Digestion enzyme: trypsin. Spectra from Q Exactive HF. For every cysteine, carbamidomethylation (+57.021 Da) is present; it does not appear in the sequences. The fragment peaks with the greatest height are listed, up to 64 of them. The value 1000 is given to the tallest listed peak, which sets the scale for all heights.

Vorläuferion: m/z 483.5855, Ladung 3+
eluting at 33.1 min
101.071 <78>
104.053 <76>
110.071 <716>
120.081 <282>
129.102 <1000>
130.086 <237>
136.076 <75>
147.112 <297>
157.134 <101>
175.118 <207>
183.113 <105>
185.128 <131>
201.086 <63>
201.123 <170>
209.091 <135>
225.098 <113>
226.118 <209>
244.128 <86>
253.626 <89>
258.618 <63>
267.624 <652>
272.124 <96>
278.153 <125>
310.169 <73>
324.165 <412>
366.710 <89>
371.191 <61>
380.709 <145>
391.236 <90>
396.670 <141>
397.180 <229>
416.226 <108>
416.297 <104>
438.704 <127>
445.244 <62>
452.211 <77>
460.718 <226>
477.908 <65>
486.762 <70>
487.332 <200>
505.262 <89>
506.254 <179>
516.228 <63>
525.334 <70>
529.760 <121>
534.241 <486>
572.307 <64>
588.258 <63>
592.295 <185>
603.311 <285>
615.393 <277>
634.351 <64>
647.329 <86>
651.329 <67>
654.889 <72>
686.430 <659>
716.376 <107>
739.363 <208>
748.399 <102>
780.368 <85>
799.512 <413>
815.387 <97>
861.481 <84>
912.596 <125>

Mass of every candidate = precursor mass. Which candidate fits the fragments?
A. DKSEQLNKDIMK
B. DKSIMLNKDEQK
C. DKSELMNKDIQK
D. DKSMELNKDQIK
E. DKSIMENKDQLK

Answer: A, DKSEQLNKDIMK.

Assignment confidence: 0.99
What each peak is:
ion	m/z
immonium Q	101.071
immonium M	104.053
y1-H2O	129.102
y1-NH3	130.086
y1	147.112
b2-H2O	226.118
b2	244.128
y2	278.153
y3	391.236
y11^3	445.244
parent-NH3^3	477.908
y8-NH3^2	486.762
b9^2	529.760
b5	588.258
y10^2	603.311
y5	634.351
y6	748.399
b7	815.387
y7	861.481
Further peaks fit a co-eluting peptide: HSTAHLLAQAIKR (3+, m/z 482.62): y1 175.118, b2 225.098, b4 397.180, y3 416.297, y4 487.332, b5 534.241, y5 615.393, y6 686.430, y7 799.512, y8 912.596